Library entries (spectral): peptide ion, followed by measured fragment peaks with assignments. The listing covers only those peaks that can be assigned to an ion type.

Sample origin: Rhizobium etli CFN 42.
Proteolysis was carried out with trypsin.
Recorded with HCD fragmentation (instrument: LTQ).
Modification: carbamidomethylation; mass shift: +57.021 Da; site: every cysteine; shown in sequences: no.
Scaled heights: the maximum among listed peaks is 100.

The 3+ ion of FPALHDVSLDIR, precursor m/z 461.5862
110.0717  13 [immonium H]
120.0812  89 [immonium F]
141.1029  5 [internal PA-CO]
158.0929  5 [y1-NH3]
169.0976  10 [internal PA]
175.1195  40 [y1]
183.1134  5 [internal SL-H2O]
201.1241  4 [internal SL]
217.1342  7 [a2]
251.1506  4 [internal LH]
253.0937  7 [internal HD]
282.1819  5 [internal PAL]
288.2037  100 [y2]
322.1890  5 [internal ALH]
341.1712  6 [b6++]
403.2312  11 [y3]
412.5639  8 [y11+++]
419.2418  6 [internal PALH]
437.2160  5 [internal ALHD]
477.7553  24 [y8++]
516.3148  9 [y4]
569.8166  9 [y10++]
603.3479  35 [y5]
618.3420  23 [y11++]
633.3380  6 [internal PALHDV]
702.4163  16 [y6]
817.4402  25 [y7]
954.5025  15 [y8]
Match confidence: 0.99

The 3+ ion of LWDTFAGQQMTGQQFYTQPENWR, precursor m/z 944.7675
120.0813  9 [immonium F]
136.0763  9 [immonium Y]
159.0923  5 [immonium W]
175.1196  15 [y1]
186.0879  5 [internal GQ]
230.1145  5 [internal TQ]
257.1253  7 [internal QQ]
272.1765  8 [a2]
287.1360  4 [internal TGQ]
300.1719  10 [b2]
302.1147  3 [internal WD]
314.1471  6 [internal GQQ]
341.1464  3 [internal PEN]
351.1731  5 [y5++]
361.2007  6 [y2]
415.1976  11 [b3]
435.1874  4 [internal DTFA]
475.2429  10 [y3]
516.2505  4 [b4]
604.2875  3 [y4]
645.3051  3 [b5-H2O]
663.3163  4 [b5]
684.3126  7 [y5-NH3]
701.3390  100 [y5]
716.3431  5 [b6-H2O]
734.3536  7 [b6]
811.3862  3 [y6-H2O]
812.3713  6 [y6-NH3]
829.3987  19 [y6]
919.4357  4 [b8]
930.4460  48 [y7]
1047.4893  5 [b9]
1076.4874  4 [y8-NH3]
1077.4836  4 [y8-NH3 13C]
1093.5103  44 [y8]
1240.5792  31 [y9]
1351.6118  4 [y10-NH3]
1368.6376  11 [y10]
1553.7169  5 [y12]
Match confidence: 0.99

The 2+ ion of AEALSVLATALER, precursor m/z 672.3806
173.0927  12 [a2]
175.1195  21 [y1]
201.0876  42 [b2]
201.1239  5 [internal LS]
243.1349  4 [internal LE]
254.1504  4 [internal ALS-H2O]
272.1248  60 [b3]
272.1589  4 [internal ALS]
357.2146  8 [a4]
385.2085  7 [b4]
417.2460  4 [y3]
454.2348  4 [b5-H2O]
472.2428  4 [b5]
488.2844  15 [y4]
553.2996  9 [b6-H2O]
571.3105  4 [b6]
589.3323  24 [y5]
660.3696  51 [y6]
773.4539  86 [y7]
872.5238  38 [y8]
941.5459  4 [y9-H2O]
959.5551  100 [y9]
1072.6399  22 [y10]
1143.6769  19 [y11]
Match confidence: 0.99

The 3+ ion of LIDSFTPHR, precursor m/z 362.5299
110.0716  10 [immonium H]
112.0875  5 [immonium R-NH3]
120.0812  84 [immonium F]
158.0928  18 [y1-NH3]
175.0720  18 [internal DS-CO]
175.1194  67 [y1]
199.1810  52 [a2]
201.1240  7 [internal ID-CO]
203.0668  10 [internal DS]
205.1194  13 [y3++]
207.1135  14 [internal SF-CO]
217.0979  5 [internal SF-H2O]
221.1289  8 [internal FT-CO]
227.1758  4 [b2]
229.1188  9 [internal ID]
235.1082  66 [internal SF]
235.1198  9 [internal PH]
246.6376  4 [y4-H2O++]
249.1235  6 [internal FT]
295.1519  8 [y2-NH3]
312.1791  13 [y2]
392.2048  11 [y3-NH3]
409.2317  100 [y3]
510.2794  37 [y4]
639.3382  4 [y5-H2O]
657.3485  22 [y5]
744.3801  21 [y6]
859.4077  17 [y7]
Match confidence: 0.99

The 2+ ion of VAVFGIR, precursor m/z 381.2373
112.0872  4 [immonium R-NH3]
120.0812  20 [immonium F]
143.1183  65 [a2]
158.0927  12 [y1-NH3]
171.1133  62 [b2]
175.1194  76 [y1]
219.1498  13 [internal VF-CO]
247.1454  4 [internal VF]
270.1825  3 [b3]
271.1766  8 [y2-NH3]
288.2040  4 [y2]
304.1659  6 [internal VFG]
328.1989  11 [y3-NH3]
345.2253  40 [y3]
475.2673  13 [y4-NH3]
492.2941  99 [y4]
591.3625  100 [y5]
662.3997  78 [y6]
Match confidence: 0.99

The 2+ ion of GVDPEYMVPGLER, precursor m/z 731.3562
129.1024  15 [a2]
136.0761  5 [immonium Y]
157.0975  9 [b2]
175.1194  12 [y1]
185.0924  5 [internal DP-CO]
199.1081  11 [internal PE-CO]
213.0875  5 [internal DP]
227.1031  29 [internal PE]
272.1244  8 [b3]
342.1300  14 [internal DPE]
390.1664  23 [internal PEY]
474.2689  4 [y4]
505.1948  6 [internal DPEY]
521.2067  11 [internal PEYM]
554.2936  6 [y5-NH3]
571.3208  100 [y5]
595.7985  23 [y10++]
620.2737  11 [internal PEYMV]
661.2825  5 [b6]
670.3895  32 [y6]
792.3242  6 [b7]
801.4303  58 [y7]
964.4934  63 [y8]
1093.5367  21 [y9]
1190.5894  34 [y10]
1305.6156  7 [y11]
Match confidence: 0.99